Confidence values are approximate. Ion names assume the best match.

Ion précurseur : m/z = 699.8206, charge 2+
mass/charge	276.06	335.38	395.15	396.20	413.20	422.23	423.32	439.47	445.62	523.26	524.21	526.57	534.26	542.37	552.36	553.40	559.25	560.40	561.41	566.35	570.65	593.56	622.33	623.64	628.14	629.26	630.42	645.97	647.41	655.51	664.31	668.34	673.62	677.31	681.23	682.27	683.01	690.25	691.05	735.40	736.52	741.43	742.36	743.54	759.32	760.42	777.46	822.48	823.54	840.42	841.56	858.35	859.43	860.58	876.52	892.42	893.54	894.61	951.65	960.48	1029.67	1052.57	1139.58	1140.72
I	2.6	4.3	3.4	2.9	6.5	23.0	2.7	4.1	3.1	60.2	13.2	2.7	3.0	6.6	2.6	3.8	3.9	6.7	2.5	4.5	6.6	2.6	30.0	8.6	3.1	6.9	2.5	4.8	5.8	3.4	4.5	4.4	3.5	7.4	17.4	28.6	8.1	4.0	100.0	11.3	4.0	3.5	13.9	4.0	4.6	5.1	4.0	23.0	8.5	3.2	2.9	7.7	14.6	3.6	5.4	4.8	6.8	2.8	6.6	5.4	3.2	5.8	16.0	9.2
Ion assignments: y3 +SC[+57.0215]R at 422.23, y4 +T at 523.26, y5 +V at 622.33, y6 +L at 735.40, y7 +S at 822.48, y9 +TE at 1052.57, y10 +S at 1139.58, b6 at 664.31, b7 +L at 777.46, b8 +V at 876.52, b5-H2O at 559.25, b7-H2O at 759.32, b7-NH3 at 760.42, b8-H2O at 858.35, b8-NH3 at 859.43, b9-NH3 at 960.48, parent-H2O 2+ at 691.05, y3 isotope at 423.32, y4 isotope at 524.21, y6 isotope at 736.52, y7 isotope at 823.54, b8-NH3 isotope at 860.58, y10 isotope at 1140.72
Top candidate: QMSTESLVTSC[+57.0215]R
Estimated probability: 0.99
PTMs: carbamidomethylation on C11
Calculated monoisotopic mass: 1397.6279 Da
Explained intensity: 62%
Bond coverage: 7 of 11
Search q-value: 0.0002
Protein's organism: Myxococcus xanthus
Measured neutral mass: 1397.627 Da
Order taken from the database: Q1-M2, T4-E5, S10-R12

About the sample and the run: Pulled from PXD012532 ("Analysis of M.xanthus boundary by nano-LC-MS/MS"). The sample originates from Myxococcus xanthus DK 1622. Sample conditions: strain: DK1622; material: colony cells from interaction zone; medium: CTT agar (1.5%); pairing: wild type with wild type (non-boundary); genotype: wild type. The protease here was trypsin. Instrument: LTQ Orbitrap Velos; fragmentation: CID. Expect fragment mass errors of up to 0.5 m/z.